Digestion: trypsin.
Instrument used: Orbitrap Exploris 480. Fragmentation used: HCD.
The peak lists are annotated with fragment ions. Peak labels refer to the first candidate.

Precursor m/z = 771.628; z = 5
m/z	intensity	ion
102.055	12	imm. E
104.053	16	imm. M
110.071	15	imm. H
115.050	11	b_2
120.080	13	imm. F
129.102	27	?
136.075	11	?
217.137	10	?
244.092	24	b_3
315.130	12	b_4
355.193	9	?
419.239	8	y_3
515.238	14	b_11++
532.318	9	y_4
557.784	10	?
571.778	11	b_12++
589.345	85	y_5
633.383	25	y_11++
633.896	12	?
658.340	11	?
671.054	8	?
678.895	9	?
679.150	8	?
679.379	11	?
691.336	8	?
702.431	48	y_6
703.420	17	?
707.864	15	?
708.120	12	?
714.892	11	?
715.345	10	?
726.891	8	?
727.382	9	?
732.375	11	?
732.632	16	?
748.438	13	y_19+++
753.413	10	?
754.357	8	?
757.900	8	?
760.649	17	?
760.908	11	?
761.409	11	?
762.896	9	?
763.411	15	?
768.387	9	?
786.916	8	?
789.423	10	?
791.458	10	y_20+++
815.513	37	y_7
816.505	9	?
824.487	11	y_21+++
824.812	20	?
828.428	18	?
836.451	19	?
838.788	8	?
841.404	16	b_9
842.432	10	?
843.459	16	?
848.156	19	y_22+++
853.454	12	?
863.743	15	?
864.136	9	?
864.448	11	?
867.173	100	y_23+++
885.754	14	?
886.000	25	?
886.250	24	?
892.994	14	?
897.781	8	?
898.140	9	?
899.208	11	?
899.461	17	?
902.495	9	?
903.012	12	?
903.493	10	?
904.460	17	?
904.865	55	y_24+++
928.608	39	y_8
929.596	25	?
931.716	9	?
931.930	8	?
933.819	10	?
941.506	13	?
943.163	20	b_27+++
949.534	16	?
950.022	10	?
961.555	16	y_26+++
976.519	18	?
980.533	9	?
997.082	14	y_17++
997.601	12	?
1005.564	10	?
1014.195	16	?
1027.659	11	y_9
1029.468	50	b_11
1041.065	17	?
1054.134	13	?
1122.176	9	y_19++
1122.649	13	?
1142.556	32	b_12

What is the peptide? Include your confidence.
GGEAPEKTAMGILGAVEHLLVRFPDTHVLLLGIFPR - near certain, 99%

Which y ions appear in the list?
y3, y4, y5, y6, y7, y8, y9, y11, y17, y19, y20, y21, y22, y23, y24 and y26.